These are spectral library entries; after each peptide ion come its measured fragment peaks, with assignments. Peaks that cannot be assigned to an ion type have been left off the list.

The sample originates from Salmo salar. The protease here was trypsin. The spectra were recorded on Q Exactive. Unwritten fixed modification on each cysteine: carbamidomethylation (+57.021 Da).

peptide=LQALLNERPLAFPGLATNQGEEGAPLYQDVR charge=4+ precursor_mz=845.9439
* 175.119 -> 1235 y1
* 242.150 -> 2664 b2
* 268.166 -> 912 internal PGL
* 274.187 -> 3728 y2
* 282.181 -> 699 internal PLA
* 313.186 -> 1984 b3
* 339.203 -> 1322 internal PGLA
* 389.214 -> 412 y3
* 426.271 -> 256 b4
* 445.740 -> 955 y7²⁺
* 502.267 -> 265 internal PLYQ
* 517.270 -> 988 y4
* 610.360 -> 244 b11²⁺
* 680.333 -> 1805 y5
* 793.418 -> 1362 y6
* 890.471 -> 10000 y7
* 938.544 -> 321 b8
* 961.504 -> 811 y8
* 999.482 -> 316 y19-NH3²⁺
* 1018.533 -> 3247 y9
* 1147.571 -> 1102 y10
* 1219.711 -> 1227 b11
* 1333.639 -> 1198 y12
* 1366.781 -> 2297 b12
Conf.: confident, 99%